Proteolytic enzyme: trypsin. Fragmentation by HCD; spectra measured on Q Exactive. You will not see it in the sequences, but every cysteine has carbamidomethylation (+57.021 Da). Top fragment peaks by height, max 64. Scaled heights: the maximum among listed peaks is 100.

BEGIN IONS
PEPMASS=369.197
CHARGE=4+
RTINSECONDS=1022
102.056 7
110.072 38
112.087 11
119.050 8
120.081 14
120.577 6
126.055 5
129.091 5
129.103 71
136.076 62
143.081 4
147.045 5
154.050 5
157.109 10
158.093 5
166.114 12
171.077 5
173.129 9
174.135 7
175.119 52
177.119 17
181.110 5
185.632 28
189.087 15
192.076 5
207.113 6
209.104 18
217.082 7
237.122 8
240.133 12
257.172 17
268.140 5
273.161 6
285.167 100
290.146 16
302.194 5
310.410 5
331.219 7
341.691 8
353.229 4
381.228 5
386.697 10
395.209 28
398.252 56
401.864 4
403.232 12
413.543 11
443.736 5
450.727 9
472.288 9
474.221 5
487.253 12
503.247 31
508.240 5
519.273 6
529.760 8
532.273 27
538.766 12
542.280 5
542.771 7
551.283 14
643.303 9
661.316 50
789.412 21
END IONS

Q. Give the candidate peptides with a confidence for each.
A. RQIASEKEEIDR [99%]

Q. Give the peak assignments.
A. 175.12 -> y1+ | 290.15 -> y2+ | 403.23 -> y3+ | 532.27 -> y4+ | 661.32 -> y5+ | 789.41 -> y6+ | 395.21 -> y6++ | 503.25 -> y8++ | 538.77 -> y9++ | 285.17 -> b2+ | 398.25 -> b3+ | 157.11 -> y1-H2O+ | 158.09 -> y1-NH3+ | 643.30 -> y5-H2O+ | 386.70 -> y6-NH3++ | 450.73 -> y7-H2O++ | 529.76 -> y9-H2O++ | 268.14 -> b2-NH3+ | 381.23 -> b3-NH3+ | 257.17 -> a2+ | 189.09 -> internal SE-CO | 217.08 -> internal SE | 474.22 -> internal SEKE | 102.06 -> imm(E) | 112.09 -> imm(R-NH3)